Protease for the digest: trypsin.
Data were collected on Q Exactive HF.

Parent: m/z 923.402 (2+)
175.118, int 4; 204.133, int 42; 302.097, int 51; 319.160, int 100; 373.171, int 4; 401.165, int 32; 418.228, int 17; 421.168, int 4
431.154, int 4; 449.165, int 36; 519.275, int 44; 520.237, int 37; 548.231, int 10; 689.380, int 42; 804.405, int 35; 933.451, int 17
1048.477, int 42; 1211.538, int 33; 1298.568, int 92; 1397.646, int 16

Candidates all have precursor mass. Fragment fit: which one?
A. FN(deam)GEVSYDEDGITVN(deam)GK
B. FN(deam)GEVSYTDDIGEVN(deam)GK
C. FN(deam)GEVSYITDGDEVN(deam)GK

Chosen: A (FN(deam)GEVSYDEDGITVN(deam)GK).

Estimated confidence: 95%
Fragment assignments: 204.13 = y2, 302.10 = int. N(deam)GE, 319.16 = y3, 373.17 = int. GEVS, 401.17 = int. N(deam)GEV, 418.23 = y4, 421.17 = a4, 431.15 = b4-H2O, 449.17 = b4, 519.28 = y5, 520.24 = a5, 548.23 = b5, 689.38 = y7, 804.41 = y8, 933.45 = y9, 1048.48 = y10, 1211.54 = y11, 1298.57 = y12, 1397.65 = y13